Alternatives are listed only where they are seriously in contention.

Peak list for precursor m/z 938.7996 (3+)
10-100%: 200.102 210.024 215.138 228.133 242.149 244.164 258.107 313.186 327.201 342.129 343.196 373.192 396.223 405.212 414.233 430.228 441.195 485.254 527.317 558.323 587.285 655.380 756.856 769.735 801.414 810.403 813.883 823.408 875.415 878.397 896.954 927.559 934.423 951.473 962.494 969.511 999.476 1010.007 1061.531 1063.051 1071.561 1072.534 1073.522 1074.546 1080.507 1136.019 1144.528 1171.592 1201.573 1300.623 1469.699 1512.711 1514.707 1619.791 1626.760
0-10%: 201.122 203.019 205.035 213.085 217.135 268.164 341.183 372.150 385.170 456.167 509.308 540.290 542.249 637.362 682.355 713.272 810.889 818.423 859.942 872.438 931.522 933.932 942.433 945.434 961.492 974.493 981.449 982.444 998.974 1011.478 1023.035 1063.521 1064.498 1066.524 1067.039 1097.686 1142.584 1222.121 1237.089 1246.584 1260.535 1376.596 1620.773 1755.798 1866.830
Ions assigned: y4 (430.228); y5 (558.323); y7 (801.414); y9 (969.511); y9²⁺ (485.254); y10 (1072.534); y11 (1171.592); y12 (1300.623); y14 (1512.711); y14²⁺ (756.856); y15 (1626.760); y15²⁺ (813.883); y16 (1755.798); y16²⁺ (878.397); y17²⁺ (942.433); y18²⁺ (998.974); y19²⁺ (1080.507); y20²⁺ (1144.528); b2 (215.138); b3 (343.196); b4 (414.233); b5 (527.317); b6 (655.380); b8 (931.522); y17-NH3 (1866.830); y17-NH3²⁺ (933.932); y20-NH3²⁺ (1136.019); b4-H2O (396.223); b5-H2O (509.308); b6-H2O (637.362); internal LQA (313.186); internal PDE (342.129); internal QEN (372.150); internal LQY (405.212); internal PDEV (441.195); internal PAGWK (540.290); y18²⁺ M+1 (999.476)
Suggested sequence: TLQALQYIQENPDEVCPAGWKPGEK [confident, 99%]
Calculated mass: 2813.3694 Da
Mass error: +2.7 ppm
Bonds covered: 17 of 24
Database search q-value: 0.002
Protein match: 2-Cys peroxiredoxin BAS1, chloroplastic (BAS1, Q96291)
Position in protein: 226-250
Organism: Arabidopsis thaliana
Order not fixed by the main ion series: T1-L2, P12-D13, P17-A18, G19-W20, P22-K25

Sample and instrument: The analysed material came from Arabidopsis thaliana. Cleavage enzyme: trypsin. Run on Q Exactive.